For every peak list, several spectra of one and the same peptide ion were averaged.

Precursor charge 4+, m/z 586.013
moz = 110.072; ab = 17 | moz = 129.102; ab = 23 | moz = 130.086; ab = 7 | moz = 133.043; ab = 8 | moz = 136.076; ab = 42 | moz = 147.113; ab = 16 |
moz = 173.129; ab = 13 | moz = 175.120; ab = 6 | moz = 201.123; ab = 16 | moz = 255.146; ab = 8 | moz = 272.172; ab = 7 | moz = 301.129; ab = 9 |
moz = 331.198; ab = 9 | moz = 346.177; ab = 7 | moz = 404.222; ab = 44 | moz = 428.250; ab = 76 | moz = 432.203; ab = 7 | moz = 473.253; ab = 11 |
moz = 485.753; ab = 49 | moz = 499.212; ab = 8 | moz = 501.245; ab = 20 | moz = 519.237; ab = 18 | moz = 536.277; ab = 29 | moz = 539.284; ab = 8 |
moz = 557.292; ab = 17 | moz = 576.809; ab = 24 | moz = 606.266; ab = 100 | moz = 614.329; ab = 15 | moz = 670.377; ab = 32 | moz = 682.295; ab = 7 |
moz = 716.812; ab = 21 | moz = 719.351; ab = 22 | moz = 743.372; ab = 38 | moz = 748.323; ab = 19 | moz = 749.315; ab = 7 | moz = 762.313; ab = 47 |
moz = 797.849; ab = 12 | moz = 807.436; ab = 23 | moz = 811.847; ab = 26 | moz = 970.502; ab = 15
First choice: VSC(cam)HTTC(cam)YRPTC(cam)VISSC(cam)PR
Assignment confidence: high, 90%
PTMs: carbamidomethylation on C3, carbamidomethylation on C7, carbamidomethylation on C12 and carbamidomethylation on C17 | Calculated mass: 2340.0232 Da | Cleavages seen: 8 of 18
Peak labels: 175.120 (y1 +R); 272.172 (y2 +P); 432.203 (y3 +C(cam)); 519.237 (y4 +S); 606.266 (y5 +S); 719.351 (y6 +I); 682.295 (b11^2+); 762.313 (b12^2+ +C(cam)); 811.847 (b13^2+ +V); 255.146 (y2-NH3); 110.072 (imm. H); 133.043 (imm. C(cam)); 136.076 (imm. Y)

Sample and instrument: The sample material stems from Escherichia coli. Acquired with HCD fragmentation.